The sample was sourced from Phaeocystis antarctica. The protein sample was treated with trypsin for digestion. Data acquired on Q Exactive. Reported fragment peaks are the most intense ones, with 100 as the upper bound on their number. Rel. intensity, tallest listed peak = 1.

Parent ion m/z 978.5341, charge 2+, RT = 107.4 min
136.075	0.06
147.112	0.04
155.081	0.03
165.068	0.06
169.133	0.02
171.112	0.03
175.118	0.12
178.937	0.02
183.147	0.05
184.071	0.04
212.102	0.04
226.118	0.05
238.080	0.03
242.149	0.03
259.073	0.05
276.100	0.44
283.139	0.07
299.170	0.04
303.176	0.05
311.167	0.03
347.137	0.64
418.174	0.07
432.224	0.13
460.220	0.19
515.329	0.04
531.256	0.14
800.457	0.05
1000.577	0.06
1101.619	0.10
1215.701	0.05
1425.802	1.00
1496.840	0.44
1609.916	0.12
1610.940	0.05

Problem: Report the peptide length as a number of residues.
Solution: The peptide has 19 residues.

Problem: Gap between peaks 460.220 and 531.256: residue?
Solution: The gap amounts to 71.036; the matching residue is alanine (A) at residue mass 71.037.

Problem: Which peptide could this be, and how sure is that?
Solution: M[+15.9949]QAIAPNLTTVVGELVGAR
Reliability: high, 99%
Alternative assignments: n/a

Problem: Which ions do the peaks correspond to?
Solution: 175.118 y1; 303.176 y3; 515.329 y5; 800.457 y8; 1000.577 y10; 1101.619 y11; 1425.802 y14; 1496.840 y15; 1609.916 y16; 276.100 b2; 347.137 b3; 460.220 b4; 531.256 b5; 212.102 b2-CH4SO; 259.073 b2-NH3; 283.139 b3-CH4SO; 432.224 a4

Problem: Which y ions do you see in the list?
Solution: y1, y3, y5, y8, y10, y11, y14, y15 and y16.

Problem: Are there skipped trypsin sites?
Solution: No missed cleavages.

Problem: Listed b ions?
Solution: b2, b3, b4 and b5.

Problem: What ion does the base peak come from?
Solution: m/z: 1425.802 | Ion: y14 | Description: the last 14 residues (PNLTTVVGELVGAR), charge 1+